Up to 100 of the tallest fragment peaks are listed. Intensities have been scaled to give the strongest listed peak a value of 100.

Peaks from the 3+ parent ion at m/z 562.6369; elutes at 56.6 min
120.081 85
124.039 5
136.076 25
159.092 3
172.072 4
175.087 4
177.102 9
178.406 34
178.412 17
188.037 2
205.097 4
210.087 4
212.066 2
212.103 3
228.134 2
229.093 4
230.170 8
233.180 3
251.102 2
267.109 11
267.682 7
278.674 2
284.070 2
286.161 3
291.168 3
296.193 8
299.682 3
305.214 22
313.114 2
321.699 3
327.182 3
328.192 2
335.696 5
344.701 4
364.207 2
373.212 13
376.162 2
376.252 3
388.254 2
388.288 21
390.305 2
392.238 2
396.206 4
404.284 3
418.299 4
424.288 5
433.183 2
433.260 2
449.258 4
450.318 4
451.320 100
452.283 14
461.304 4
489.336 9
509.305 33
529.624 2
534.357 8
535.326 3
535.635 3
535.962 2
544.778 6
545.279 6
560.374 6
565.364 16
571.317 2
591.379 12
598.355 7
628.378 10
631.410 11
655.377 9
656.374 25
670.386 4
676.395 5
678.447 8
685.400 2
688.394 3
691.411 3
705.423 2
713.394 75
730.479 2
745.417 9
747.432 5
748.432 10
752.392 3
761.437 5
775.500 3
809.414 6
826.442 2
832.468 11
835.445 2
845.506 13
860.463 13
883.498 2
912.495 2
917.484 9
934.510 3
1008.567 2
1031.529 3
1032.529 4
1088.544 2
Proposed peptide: [TMTpro]-FGFGFGNGM[Oxidation]K[TMTpro] (99%)
Modifications: a TMTpro tag on the N-terminus, oxidation on M9 and a TMTpro tag on K10; Monoisotopic mass: 1684.8892 Da; Precursor mass error: -0.2 ppm; Matched intensity: 58%; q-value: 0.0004; Protein: A-kinase anchor protein 8-like (AKAP8L, Q9ULX6); Order taken from the database: none
Ion assignments:
y(1): 451.320
y(2): 598.355
y(2)²⁺: 299.682
y(3): 655.377
y(3)²⁺: 328.192
y(5): 826.442
b(1): 452.283
b(2): 509.305
b(3): 656.374
b(4): 713.394
b(5): 860.463
b(6): 917.484
b(7): 1031.529
b(8): 1088.544
y(2)-CH4SO: 534.357
y(2)-CH4SO²⁺: 267.682
y(2)-NH3²⁺: 291.168
y(3)-CH4SO: 591.379
y(3)-CH4SO²⁺: 296.193
y(4)-CH4SO: 705.423
y(4)-NH3: 752.392
y(5)-NH3: 809.414
a(1): 424.288
a(3): 628.378
a(4): 685.400
a(5): 832.468
int GN: 172.072
int GF-CO: 177.102
int GF: 205.097
int GNG: 229.093
int GFGN: 376.162
F immonium: 120.081
tag ion: 305.214
b(7) iso1: 1032.529

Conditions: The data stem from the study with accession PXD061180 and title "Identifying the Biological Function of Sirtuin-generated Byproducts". The sample analysed here came from Homo sapiens. Sample conditions: strain: HCT116; material: cell lysate; extract: soluble fraction after 48-58 °C heat gradient; multiplexed treatments: water control, O-acetyl-ADP-ribose, ADP-ribose, nicotinamide, NAD, AMP (1 mM each). Protease: trypsin. The peptide ions were fragmented by HCD; the mass spectrometer was Orbitrap Fusion Lumos.